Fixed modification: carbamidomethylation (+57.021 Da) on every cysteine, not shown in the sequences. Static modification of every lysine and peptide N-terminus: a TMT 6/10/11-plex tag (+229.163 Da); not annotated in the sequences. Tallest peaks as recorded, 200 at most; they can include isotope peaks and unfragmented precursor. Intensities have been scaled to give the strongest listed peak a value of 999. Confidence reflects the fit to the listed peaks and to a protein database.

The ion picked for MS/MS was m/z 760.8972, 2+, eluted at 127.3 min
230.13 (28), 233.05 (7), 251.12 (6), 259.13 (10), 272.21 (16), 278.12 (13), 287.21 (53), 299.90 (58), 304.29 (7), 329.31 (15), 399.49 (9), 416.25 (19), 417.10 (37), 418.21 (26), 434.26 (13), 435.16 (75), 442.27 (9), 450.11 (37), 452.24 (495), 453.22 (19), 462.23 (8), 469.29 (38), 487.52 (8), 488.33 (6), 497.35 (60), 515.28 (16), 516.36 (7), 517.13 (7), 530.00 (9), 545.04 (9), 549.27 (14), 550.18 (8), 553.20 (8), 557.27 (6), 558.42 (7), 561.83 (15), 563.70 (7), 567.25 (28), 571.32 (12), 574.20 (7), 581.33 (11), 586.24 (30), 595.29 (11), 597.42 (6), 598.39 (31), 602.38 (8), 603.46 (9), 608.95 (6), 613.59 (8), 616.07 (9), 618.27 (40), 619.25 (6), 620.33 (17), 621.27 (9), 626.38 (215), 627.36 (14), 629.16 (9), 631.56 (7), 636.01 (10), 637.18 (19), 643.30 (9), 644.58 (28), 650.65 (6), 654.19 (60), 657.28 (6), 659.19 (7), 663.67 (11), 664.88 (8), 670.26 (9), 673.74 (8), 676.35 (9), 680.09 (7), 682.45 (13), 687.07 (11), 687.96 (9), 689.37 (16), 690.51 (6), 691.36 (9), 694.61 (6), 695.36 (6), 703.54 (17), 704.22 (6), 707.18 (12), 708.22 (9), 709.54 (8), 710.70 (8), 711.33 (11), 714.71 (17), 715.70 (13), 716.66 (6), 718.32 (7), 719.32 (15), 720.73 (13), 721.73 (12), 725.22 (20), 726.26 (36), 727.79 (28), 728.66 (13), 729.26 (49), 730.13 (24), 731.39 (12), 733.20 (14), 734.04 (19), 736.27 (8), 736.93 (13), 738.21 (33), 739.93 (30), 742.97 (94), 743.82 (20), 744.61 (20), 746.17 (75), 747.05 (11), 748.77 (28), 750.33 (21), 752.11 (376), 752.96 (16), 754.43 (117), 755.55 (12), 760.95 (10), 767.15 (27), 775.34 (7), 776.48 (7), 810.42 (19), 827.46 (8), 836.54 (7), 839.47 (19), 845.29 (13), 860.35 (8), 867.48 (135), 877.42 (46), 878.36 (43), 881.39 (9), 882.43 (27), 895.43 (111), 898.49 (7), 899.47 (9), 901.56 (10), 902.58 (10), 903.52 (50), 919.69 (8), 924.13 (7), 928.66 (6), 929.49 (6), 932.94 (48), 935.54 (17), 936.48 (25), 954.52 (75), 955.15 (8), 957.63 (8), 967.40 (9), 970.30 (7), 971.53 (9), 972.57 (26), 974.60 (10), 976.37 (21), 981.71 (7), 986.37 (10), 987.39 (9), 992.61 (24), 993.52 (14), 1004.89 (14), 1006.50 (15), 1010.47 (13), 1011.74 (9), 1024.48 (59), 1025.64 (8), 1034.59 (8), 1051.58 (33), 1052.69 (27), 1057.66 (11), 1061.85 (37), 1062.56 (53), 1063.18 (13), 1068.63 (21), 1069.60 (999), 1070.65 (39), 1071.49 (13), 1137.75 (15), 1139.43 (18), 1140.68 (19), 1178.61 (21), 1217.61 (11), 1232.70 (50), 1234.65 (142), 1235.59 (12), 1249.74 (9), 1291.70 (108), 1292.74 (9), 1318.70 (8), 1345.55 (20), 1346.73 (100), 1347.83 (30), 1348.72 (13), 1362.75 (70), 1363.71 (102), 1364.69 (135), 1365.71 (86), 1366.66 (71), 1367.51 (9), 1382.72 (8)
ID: GPIEQLSDYNR - very high
Elemental formula: C63[13C]4H106N17[15N]O22 | Precursor error: -2.3 ppm | Bond coverage: 9 of 10 | Source protein: Cytochrome b-c1 complex subunit 1, mitochondrial (Uqcrc1, Q68FY0) | Position in protein: 460-470 | Protein's organism: Rattus norvegicus | Observed mass: 1519.780 Da | Termini: one end was not made by the enzyme
Peak labels: {"287.21": "b1", "435.16": "y3-NH3", "452.24": "y3", "453.22": "y3+i", "469.29": "a3", "497.35": "b3", "567.25": "y4", "598.39": "a4", "626.38": "b4", "627.36": "b4+i", "750.33": "y6-NH3", "752.11": "p-H2O²⁺", "754.43": "b5", "755.55": "b5+i", "867.48": "b6", "877.42": "y7-H2O", "895.43": "y7", "936.48": "b7-H2O", "954.52": "b7", "1024.48": "y8", "1025.64": "y8+i", "1051.58": "b8-H2O", "1069.60": "b8", "1070.65": "b8+i", "1232.70": "b9", "1234.65": "y10", "1235.59": "y10+i", "1346.73": "b10", "1347.83": "b10+i"}

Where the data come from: The sample comes from Rattus norvegicus. Digest: trypsin. MS/MS on Orbitrap Fusion Lumos, fragmentation by CID. Fragment m/z values are accurate only to about 0.5.